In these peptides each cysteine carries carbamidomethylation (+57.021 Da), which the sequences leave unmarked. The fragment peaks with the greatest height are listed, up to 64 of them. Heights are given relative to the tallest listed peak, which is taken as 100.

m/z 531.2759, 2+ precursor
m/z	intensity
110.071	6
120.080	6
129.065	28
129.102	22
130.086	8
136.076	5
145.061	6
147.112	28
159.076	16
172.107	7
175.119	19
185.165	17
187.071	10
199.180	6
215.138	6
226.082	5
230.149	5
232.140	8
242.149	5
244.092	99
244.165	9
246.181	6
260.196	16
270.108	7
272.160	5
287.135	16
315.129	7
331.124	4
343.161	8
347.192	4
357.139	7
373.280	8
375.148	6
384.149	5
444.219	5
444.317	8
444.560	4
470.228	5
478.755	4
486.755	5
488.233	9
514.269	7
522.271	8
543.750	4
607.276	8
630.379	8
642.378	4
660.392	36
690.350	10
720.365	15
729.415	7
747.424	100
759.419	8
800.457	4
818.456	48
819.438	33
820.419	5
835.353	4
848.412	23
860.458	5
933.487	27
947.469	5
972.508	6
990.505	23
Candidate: AGDASESALLK
Reliability: 0.99
Modified residues: none | Theoretical neutral mass: 1060.5401 Da | Precursor error: -2.6 ppm | Intensity explained: 64% | Bonds covered: 9 of 10 | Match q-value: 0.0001 | Neutral mass: 1060.537 Da | Residues the ladder does not order: E6-S7
Annotation:
mz,ion
129.07,b2
129.10,y1-H2O
130.09,y1-NH3
147.11,y1
159.08,int(AS)
187.07,int(DA)
226.08,b3-H2O
244.09,b3
260.20,y2
272.16,int(SAL)
287.14,a4
315.13,b4
331.12,int(GDAS)
373.28,y3
375.15,int(ASES)
384.15,b5-H2O
444.32,y4
486.76,y10-H2O(2+)
522.27,p-H2O(2+)
642.38,y6-H2O
660.39,y6
729.42,y7-H2O
747.42,y7
818.46,y8
933.49,y9
990.51,y10

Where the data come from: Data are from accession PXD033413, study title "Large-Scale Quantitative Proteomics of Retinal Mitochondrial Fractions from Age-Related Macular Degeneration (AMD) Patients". Material from Homo sapiens was analysed. Recorded for this sample: material: retinal pigment epithelium, organelle-enriched fraction; clinical group: early AMD (Minnesota Grading System stage 2). Proteins were cut into peptides with trypsin. The experiment used Orbitrap Fusion Lumos as its mass spectrometer.